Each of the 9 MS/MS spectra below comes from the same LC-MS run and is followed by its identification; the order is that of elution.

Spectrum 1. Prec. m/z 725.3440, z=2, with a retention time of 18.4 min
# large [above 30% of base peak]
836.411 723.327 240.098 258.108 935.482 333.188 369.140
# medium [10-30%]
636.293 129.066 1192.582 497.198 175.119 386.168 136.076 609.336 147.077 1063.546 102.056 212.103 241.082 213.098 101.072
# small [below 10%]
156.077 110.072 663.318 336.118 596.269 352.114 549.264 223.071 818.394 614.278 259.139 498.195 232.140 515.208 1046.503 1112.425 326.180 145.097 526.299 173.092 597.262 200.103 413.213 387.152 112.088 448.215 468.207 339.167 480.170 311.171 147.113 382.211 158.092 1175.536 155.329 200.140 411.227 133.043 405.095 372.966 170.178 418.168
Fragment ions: 101.072 = immonium Q, 102.056 = a1, 112.088 = immonium R-NH3, 158.092 = y1-NH3, 175.119 = y1, 232.140 = y2, 240.098 = b2-H2O, 241.082 = b2-NH3, 258.108 = b2, 333.188 = y3, 369.140 = b3-H2O, 386.168 = int. QEQ, 387.152 = b3, 448.215 = y4, 497.198 = b4-H2O, 515.208 = b4, 549.264 = y5, 596.269 = b5-H2O, 614.278 = b5, 636.293 = y6, 723.327 = y7, 818.394 = y8-H2O, 836.411 = y8, 935.482 = y9, 1046.503 = y10-NH3, 1063.546 = y10, 1192.582 = y11
Proposed peptide: EQEQVLSSTDTGR
Confidence in the match: near certain, 99%
Other candidates: none close

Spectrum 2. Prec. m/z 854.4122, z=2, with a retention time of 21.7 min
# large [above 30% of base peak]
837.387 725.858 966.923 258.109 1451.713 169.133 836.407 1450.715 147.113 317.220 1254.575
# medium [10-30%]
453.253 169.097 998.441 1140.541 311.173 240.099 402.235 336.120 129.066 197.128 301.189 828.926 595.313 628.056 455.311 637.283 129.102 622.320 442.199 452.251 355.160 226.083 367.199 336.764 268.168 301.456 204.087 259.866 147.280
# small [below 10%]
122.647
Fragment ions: 129.102 = y1-H2O, 147.113 = y1, 240.099 = b2-H2O, 258.109 = b2, 301.189 = y3, 311.173 = int. PVN, 355.160 = b3, 637.283 = b6-H2O, 725.858 = y13^2, 1140.541 = y10, 1254.575 = y11, 1450.715 = y13, 1451.713 = y13+i
Proposed peptide: EQPVNSMQQVEHGPK
Confidence in the match: very likely, 90%
Other candidates: none close

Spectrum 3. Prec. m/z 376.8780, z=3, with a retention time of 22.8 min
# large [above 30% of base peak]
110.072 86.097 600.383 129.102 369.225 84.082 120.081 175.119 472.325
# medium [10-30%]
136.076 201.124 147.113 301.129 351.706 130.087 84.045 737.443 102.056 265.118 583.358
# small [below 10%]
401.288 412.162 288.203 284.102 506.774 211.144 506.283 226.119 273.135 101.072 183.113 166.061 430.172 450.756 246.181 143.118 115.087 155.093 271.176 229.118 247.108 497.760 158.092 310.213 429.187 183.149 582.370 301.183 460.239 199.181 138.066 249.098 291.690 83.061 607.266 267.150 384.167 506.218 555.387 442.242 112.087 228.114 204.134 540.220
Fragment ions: 84.045 = immonium E-H2O, 86.097 = immonium L/I, 101.072 = immonium Q, 102.056 = immonium E, 110.072 = immonium H, 112.087 = immonium R-NH3, 136.076 = immonium Y, 158.092 = y1-NH3, 175.119 = y1, 201.124 = a2, 229.118 = b2, 271.176 = y2-NH3, 273.135 = int. YH-CO, 288.203 = y2, 301.129 = int. YH, 369.225 = y6^2, 401.288 = y3, 412.162 = int. EYH-H2O, 429.187 = int. YHQ, 430.172 = int. EYH, 442.242 = y7-NH3^2, 450.756 = y7^2, 472.325 = y4, 583.358 = y5-NH3, 600.383 = y5, 737.443 = y6
Proposed peptide: VEYHQALLR
Confidence in the match: near certain, 99%
Other candidates: none close

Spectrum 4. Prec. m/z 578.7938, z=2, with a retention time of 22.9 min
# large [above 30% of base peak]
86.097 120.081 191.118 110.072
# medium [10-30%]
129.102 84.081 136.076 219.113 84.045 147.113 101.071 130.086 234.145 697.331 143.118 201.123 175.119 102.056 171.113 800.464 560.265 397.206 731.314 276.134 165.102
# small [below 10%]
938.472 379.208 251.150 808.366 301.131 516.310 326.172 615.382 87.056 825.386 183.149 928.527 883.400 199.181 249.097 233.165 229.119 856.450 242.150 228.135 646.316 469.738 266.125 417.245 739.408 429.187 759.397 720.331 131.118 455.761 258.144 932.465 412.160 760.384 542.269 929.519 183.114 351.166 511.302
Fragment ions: 84.045 = immonium Q-NH3, 84.081 = immonium K-NH3, 86.097 = immonium L/I, 101.071 = immonium Q, 110.072 = immonium H, 120.081 = immonium F, 129.102 = y1-H2O, 130.086 = y1-NH3, 136.076 = immonium Y, 147.113 = y1, 191.118 = a2, 219.113 = b2, 234.145 = y2, 242.150 = int. IQ, 266.125 = int. QH, 301.131 = int. HY, 379.208 = int. IQH, 397.206 = y3, 429.187 = int. QHY, 469.738 = y7^2, 542.269 = y4-H2O, 560.265 = y4, 697.331 = y5, 760.384 = b6, 808.366 = y6-NH3, 825.386 = y6, 938.472 = y7
Proposed peptide: AFIQHYYSK
Confidence in the match: near certain, 99%
Other candidates: none close

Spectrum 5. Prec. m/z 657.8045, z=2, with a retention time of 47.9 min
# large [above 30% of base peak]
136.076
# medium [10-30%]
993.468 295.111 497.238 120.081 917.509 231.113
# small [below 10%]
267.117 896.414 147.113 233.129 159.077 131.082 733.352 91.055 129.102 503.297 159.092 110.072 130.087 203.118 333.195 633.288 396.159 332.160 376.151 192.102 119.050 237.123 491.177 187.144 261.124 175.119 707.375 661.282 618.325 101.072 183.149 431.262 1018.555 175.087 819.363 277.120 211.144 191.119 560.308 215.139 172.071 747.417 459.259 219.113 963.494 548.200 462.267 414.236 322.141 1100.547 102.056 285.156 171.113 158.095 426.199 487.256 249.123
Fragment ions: 129.102 = y1-H2O, 130.087 = y1-NH3, 131.082 = a2, 136.076 = immonium Y, 147.113 = y1, 159.077 = b2, 159.092 = immonium W, 171.113 = int. GL, 233.129 = int. YP-CO, 261.124 = int. YP, 322.141 = b3, 332.160 = int. AYP, 333.195 = y2, 376.151 = int. PYD, 491.177 = int. PYDD, 497.238 = y8^2, 503.297 = y4, 548.200 = int. PYDDG, 618.325 = y5, 661.282 = int. PYDDGL, 733.352 = y6, 896.414 = y7, 993.468 = y8
Proposed peptide: SAYPYDDGLWK
Confidence in the match: near certain, 99%
Other candidates: none close
Probably co-isolated: M[+15.9949]FTPLFEQGVK/2 at m/z 656.83, with 295.111 = b2, 396.159 = b3, 431.262 = y4, 560.308 = y5, 707.375 = y6, 917.509 = y8, 1018.555 = y9

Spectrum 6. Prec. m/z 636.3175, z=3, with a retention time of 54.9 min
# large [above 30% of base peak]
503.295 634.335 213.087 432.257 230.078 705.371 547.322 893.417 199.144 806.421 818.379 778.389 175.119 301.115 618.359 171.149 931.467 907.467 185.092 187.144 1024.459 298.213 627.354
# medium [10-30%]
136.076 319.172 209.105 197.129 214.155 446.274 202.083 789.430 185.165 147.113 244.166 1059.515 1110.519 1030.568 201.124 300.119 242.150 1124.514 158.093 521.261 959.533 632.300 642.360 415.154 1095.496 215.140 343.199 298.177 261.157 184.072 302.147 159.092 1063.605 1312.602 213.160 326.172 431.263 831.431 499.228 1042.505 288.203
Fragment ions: 158.093 = y1-NH3, 171.149 = a2, 175.119 = y1, 199.144 = b2, 242.150 = int. LGA, 288.203 = y2, 298.213 = b3, 446.274 = y4, 547.322 = y5, 618.359 = y6, 778.389 = y7, 893.417 = y8, 1024.459 = y9, 1095.496 = y10
Proposed peptide: VVVLGAGDTAMDC[+57.0215]ATSALR
Confidence in the match: near certain, 99%
Other candidates: none close
Probably co-isolated: NDANPATHGFVTSPDITTAMAISGR/4 at m/z 636.81, with 230.078 = b2, 301.115 = b3, 319.172 = y3, 432.257 = y4, 503.295 = y5, 634.335 = y6, 705.371 = y7, 806.421 = y8, 907.467 = y9, 1124.514 = b11, 1312.602 = b13

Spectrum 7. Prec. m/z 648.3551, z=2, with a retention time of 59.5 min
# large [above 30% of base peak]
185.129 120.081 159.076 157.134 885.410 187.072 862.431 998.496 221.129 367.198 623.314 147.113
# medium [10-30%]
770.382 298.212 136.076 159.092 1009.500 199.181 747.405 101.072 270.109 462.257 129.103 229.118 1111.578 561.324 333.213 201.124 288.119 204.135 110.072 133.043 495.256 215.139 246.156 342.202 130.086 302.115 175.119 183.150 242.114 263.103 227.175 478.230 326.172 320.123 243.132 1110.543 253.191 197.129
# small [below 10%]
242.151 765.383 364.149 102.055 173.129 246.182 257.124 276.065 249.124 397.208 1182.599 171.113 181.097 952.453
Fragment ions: 101.072 = immonium Q, 120.081 = immonium F, 129.103 = y1-H2O, 130.086 = y1-NH3, 136.076 = immonium Y, 147.113 = y1, 157.134 = a2, 185.129 = b2, 199.181 = int. IL-CO, 201.124 = int. LD-CO, 204.135 = y2, 227.175 = int. IL, 229.118 = int. LD, 257.124 = int. GAQ, 263.103 = int. DF, 298.212 = b3, 320.123 = int. DFG, 342.202 = int. ILD, 367.198 = y3, 478.230 = y4-NH3, 495.256 = y4, 623.314 = y6, 770.382 = y7, 885.410 = y8, 998.496 = y9, 1111.578 = y10
Proposed peptide: IAILDFGAQYGK
Confidence in the match: near certain, 99%
Other candidates: none close
Probably co-isolated: DATFDWVESVK/2 at m/z 648.81, with 187.072 = b2, 246.182 = y2, 288.119 = b3, 333.213 = y3, 462.257 = y4, 561.324 = y5, 747.405 = y6, 862.431 = y7, 1009.500 = y8, 1110.543 = y9

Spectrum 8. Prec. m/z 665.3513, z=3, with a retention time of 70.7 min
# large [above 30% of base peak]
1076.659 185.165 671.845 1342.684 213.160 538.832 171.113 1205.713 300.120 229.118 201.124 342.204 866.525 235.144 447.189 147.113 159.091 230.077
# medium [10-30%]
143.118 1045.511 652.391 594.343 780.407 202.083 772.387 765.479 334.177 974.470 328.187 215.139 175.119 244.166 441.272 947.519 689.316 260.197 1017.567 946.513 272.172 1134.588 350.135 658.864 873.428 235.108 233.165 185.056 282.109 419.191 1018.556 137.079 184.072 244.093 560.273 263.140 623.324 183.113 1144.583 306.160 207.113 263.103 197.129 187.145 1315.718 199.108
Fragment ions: 175.119 = y1, 202.083 = a2, 230.077 = b2, 282.109 = int. DPS-H2O, 300.120 = int. DPS, 350.135 = int. SDF, 447.189 = int. PSDF, 538.832 = y9^2, 560.273 = int. PSDFI, 594.343 = y10-H2O^2, 652.391 = y5, 689.316 = int. PSDFIE, 765.479 = y6, 866.525 = y7, 1076.659 = y9, 1205.713 = y10
Proposed peptide: NDPSDFIEPLTLNHILR
Confidence in the match: very likely, 90%
Other candidates: none close
Probably co-isolated: LVLDIVPTVATTHVTEMR/3 at m/z 665.70, with 213.160 = b2, 306.160 = y2, 441.272 = b4, 873.428 = y7, 974.470 = y8, 1045.511 = y9, 1144.583 = y10, 1342.684 = y12

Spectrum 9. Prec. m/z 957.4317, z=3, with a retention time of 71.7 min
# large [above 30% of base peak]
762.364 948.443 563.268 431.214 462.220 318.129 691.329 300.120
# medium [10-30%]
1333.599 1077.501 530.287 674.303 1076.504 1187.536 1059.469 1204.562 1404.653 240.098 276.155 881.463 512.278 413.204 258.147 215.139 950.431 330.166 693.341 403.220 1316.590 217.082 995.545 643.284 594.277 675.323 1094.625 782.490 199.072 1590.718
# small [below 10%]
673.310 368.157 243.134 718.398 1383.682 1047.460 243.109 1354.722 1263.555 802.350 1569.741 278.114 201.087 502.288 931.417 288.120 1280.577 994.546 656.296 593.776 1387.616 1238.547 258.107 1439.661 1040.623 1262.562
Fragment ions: 199.072 = int. SE-H2O, 201.087 = int. AE, 215.139 = int. EL-CO, 217.082 = int. SE, 240.098 = int. QE-H2O, 243.109 = int. NQ, 243.134 = int. EL, 258.107 = int. QE, 258.147 = y2-H2O, 276.155 = y2, 278.114 = int. YN, 288.120 = int. TGE, 300.120 = b3-H2O, 318.129 = b3, 330.166 = int. SEL, 403.220 = a4, 413.204 = b4-H2O, 431.214 = b4, 462.220 = y4, 502.288 = a5, 530.287 = b5, 563.268 = y5, 593.776 = y10-H2O^2, 594.277 = y10-NH3^2, 673.310 = y6-H2O, 674.303 = y6-NH3, 691.329 = y6, 693.341 = b6, 762.364 = y7, 931.417 = y8-NH3, 948.443 = y8, 1047.460 = b9-NH3, 1059.469 = y9-NH3, 1076.504 = y9, 1077.501 = y9+i, 1187.536 = y10-NH3, 1204.562 = y10, 1262.562 = b11-H2O, 1263.555 = b11-H2O+i, 1280.577 = b11, 1316.590 = y11-NH3, 1333.599 = y11, 1387.616 = y12-NH3, 1404.653 = y12, 1590.718 = y13
Proposed peptide: TSELVYNQESEWAEQQWAQTGEEK
Confidence in the match: near certain, 99%
Other candidates: none close

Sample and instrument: The runs appear to be proteomic (1 µg total) injections of what may be sand samples, possibly extracted with acetic acid. They fall into two groups (e1 and e2) with three runs each. The digestion used trypsin. For these spectra the fragmentation method was HCD.